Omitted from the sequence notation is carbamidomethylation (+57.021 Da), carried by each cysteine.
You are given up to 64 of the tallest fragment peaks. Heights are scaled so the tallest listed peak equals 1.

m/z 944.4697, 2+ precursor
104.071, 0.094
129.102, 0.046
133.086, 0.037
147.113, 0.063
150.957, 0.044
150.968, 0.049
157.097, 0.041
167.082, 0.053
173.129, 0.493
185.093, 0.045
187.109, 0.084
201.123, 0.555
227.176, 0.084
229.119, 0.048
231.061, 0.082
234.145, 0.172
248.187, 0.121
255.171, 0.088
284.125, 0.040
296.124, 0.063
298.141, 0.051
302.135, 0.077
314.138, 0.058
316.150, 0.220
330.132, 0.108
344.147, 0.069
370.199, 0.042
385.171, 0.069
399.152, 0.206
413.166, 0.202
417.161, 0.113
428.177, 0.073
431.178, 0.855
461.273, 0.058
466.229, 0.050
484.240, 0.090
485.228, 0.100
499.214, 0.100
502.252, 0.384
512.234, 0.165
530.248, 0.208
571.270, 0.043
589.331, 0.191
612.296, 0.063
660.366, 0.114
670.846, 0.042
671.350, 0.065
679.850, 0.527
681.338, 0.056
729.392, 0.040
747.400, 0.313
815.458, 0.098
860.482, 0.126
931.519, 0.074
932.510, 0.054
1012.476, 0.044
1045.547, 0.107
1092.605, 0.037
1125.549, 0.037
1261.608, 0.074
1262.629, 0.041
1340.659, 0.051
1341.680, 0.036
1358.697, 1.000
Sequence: SLDDVPSENALSAGANISK
Probability correct: 99%
Modified residues: none
Calculated mass: 1886.9222 Da
Precursor mass error: +1.4 ppm
Protein match: ARID domain-containing protein (AXG93_1962s1690, A0A176WG42)
Residues: 428-446
Matched peaks: 1358.697 -> y14, 431.178 -> b4, 201.123 -> b2, 679.850 -> y14++, 173.129 -> a2, 502.252 -> a5, 747.400 -> y8, 316.150 -> b3, 530.248 -> b5, 413.166 -> b4-H2O, 589.331 -> y6, 234.145 -> y2, 512.234 -> b5-H2O, 860.482 -> y9, 660.366 -> y7, 330.132 -> int DDV, 499.214 -> int PSENA, 231.061 -> int DD, 931.519 -> y10, 428.177 -> int PSEN, 344.147 -> int LDD, 671.350 -> y14-H2O++ isotope, 147.113 -> y1, 612.296 -> int PSENAL, 296.124 -> int PSE-H2O, 314.138 -> int PSE, 461.273 -> y4, 167.082 -> int PS-H2O, 298.141 -> b3-H2O, 229.119 -> int LD, 129.102 -> y1-H2O, 185.093 -> int PS, 670.846 -> y14-H2O++, 157.097 -> int PS-CO, 729.392 -> y15++, 1341.680 -> y14-NH3

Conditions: Sample source (organism): Marchantia polymorpha. The digest was prepared with trypsin. Acquisition: HCD on Q Exactive.